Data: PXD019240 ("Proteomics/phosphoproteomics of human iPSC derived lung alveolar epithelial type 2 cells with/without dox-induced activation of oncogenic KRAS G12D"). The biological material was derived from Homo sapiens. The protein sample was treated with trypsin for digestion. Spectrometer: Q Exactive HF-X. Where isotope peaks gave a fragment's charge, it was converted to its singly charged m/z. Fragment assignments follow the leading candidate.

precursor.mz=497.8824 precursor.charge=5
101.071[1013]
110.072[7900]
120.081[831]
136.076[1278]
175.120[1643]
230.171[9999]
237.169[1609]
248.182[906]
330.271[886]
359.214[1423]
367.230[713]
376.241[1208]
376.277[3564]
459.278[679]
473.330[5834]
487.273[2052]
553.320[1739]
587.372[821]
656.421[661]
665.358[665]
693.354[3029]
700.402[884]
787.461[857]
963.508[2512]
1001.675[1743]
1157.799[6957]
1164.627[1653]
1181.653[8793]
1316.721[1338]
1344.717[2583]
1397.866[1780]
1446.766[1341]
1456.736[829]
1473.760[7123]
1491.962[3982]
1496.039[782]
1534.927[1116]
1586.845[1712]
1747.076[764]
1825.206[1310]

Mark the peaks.
y1	376.277
y2	473.330
y2^2+	237.169
y3	587.372
b1	367.230
b4	693.354
b6	1181.653
b7	1344.717
b8	1473.760
b9	1586.845
b6-17	1164.627
b8-17	1456.736
a4	665.358
a7	1316.721
int. PNMK(tmt)	700.402
imm(Q)	101.071
imm(H)	110.072
imm(Y)	136.076
tag ion	230.171

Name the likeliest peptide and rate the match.
(tmt)-HDPNMK(tmt)YELQLANPK(tmt)
Chance of being right: 99%

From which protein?
Pre-mRNA-processing-splicing factor 8 (PRPF8, Q6P2Q9), residues 2288 to 2302.

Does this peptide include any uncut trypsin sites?
1 missed, following K6.

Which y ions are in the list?
y1, y2 and y3.

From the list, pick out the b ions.
b1, b4, b6, b7, b8 and b9.